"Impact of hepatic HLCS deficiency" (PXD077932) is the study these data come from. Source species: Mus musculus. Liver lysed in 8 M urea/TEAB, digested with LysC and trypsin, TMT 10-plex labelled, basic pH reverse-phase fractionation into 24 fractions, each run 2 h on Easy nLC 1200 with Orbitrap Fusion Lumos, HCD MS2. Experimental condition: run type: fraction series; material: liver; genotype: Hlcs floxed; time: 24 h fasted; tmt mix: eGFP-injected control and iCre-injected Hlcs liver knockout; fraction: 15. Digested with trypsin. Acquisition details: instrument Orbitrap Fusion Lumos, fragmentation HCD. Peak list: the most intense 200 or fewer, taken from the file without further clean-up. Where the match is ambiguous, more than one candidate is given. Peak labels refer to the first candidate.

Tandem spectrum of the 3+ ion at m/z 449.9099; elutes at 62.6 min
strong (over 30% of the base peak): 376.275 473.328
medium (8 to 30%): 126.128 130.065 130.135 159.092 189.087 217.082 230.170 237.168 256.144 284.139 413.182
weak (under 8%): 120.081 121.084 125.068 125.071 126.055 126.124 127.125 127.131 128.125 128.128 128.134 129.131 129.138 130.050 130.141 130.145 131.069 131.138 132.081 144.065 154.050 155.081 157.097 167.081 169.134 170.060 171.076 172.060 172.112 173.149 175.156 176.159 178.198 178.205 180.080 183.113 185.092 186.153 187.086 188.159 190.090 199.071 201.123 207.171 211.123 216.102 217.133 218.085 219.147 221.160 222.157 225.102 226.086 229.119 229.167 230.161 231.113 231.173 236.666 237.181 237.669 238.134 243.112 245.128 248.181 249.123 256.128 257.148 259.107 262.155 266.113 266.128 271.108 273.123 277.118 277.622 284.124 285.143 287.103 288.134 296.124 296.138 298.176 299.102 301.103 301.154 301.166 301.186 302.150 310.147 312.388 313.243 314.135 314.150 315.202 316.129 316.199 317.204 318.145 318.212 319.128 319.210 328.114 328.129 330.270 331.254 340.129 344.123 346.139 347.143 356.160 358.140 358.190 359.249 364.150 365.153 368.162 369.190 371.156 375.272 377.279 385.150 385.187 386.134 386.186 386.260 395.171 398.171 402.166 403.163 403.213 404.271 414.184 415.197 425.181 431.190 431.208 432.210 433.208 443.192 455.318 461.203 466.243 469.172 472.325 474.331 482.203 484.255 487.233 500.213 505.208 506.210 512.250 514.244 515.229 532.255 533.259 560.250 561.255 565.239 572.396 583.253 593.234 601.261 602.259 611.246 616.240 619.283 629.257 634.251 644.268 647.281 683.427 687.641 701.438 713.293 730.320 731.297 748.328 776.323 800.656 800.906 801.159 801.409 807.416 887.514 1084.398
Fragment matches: 376.275 is y1 | 473.328 is y2 | 237.168 is y2^2 | 572.396 is y3 | 701.438 is y4 | 887.514 is y5 | 217.082 is b2 | 364.150 is b3 | 461.203 is b4 | 647.281 is b5 | 776.323 is b6 | 359.249 is y1-NH3 | 455.318 is y2-H2O | 683.427 is y4-H2O | 199.071 is b2-H2O | 346.139 is b3-H2O | 443.192 is b4-H2O | 189.087 is a2 | 433.208 is a4 | 619.283 is a5 | 748.328 is a6 | 201.123 is int(EV-CO) | 217.133 is int(FP-CO) | 229.119 is int(EV) | 245.128 is int(FP) | 249.123 is int(EF-CO) | 256.144 is int(PW-CO) | 259.107 is int(EF-H2O) | 277.118 is int(EF) | 284.139 is int(PW) | 288.134 is int(WE-CO) | 316.129 is int(WE) | 395.171 is int(PWE-H2O) | 413.182 is int(PWE) | 415.197 is int(WEV) | 431.208 is int(FPW) | 512.250 is int(PWEV) | 560.250 is int(EFPW) | 120.081 is imm. F | 159.092 is imm. W | 230.170 is intact tag | 126.124 is reporter ion | 126.128 is reporter ion | 127.125 is reporter ion | 127.131 is reporter ion | 128.125 is reporter ion | 128.128 is reporter ion | 128.134 is reporter ion | 129.131 is reporter ion | 129.138 is reporter ion | 130.135 is reporter ion | 130.141 is reporter ion | 130.145 is reporter ion | 131.138 is reporter ion | 121.084 is imm. F iso1 | 190.090 is a2 iso1 | 218.085 is b2 iso1 | 231.173 is intact tag iso1 | 237.669 is y2^2 iso1 | 257.148 is int(PW-CO) iso1 | 285.143 is int(PW) iso1 | 347.143 is b3-H2O iso1 | 365.153 is b3 iso1 | 377.279 is y1 iso1 | 414.184 is int(PWE) iso1 | 432.210 is int(FPW) iso1 | 474.331 is y2 iso1 | 561.255 is int(EFPW) iso1
Leading candidate: SEFPWEVPK[TMT6plex]
Confidence in the match: confident
Alternatives: none found
Modified residues: a TMT 6/10/11-plex tag on K9
Precursor mass error: +0.4 ppm
Explained intensity: 78%
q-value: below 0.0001
Order taken from the database: S1-E2